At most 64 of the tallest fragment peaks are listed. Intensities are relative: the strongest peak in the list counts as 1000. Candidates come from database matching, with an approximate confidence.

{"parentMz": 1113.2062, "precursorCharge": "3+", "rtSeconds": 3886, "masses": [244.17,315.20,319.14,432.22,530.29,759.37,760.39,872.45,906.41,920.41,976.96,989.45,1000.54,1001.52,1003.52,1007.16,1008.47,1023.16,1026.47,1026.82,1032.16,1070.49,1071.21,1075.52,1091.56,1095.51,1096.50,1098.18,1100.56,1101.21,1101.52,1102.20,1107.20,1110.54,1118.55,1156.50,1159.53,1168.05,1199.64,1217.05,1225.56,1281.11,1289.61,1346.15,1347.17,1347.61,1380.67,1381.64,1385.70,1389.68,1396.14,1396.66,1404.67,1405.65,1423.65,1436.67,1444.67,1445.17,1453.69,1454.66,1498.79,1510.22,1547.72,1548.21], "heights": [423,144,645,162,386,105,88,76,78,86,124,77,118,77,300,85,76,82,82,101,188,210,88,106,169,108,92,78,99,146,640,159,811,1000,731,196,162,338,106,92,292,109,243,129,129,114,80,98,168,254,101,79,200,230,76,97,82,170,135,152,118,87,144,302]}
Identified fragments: nothing assigned
Peptide call: not identified
Measured neutral mass: 3336.597 Da

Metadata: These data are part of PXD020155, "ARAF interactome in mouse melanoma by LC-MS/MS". Taxon: Mus musculus. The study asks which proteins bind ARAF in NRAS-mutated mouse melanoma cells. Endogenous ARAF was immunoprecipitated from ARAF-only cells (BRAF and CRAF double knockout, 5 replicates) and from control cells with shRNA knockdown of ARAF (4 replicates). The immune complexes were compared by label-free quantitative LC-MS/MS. Sample conditions: strain: NRAS-mutated mouse melanoma cells; material: cultured melanoma cells; medium: HAM F-12 with 10% fetal bovine serum; extract: anti-ARAF immunoprecipitation, on-bead tryptic digest. Protease: trypsin. Instrument used: Q Exactive HF-X. Fragmentation used: HCD.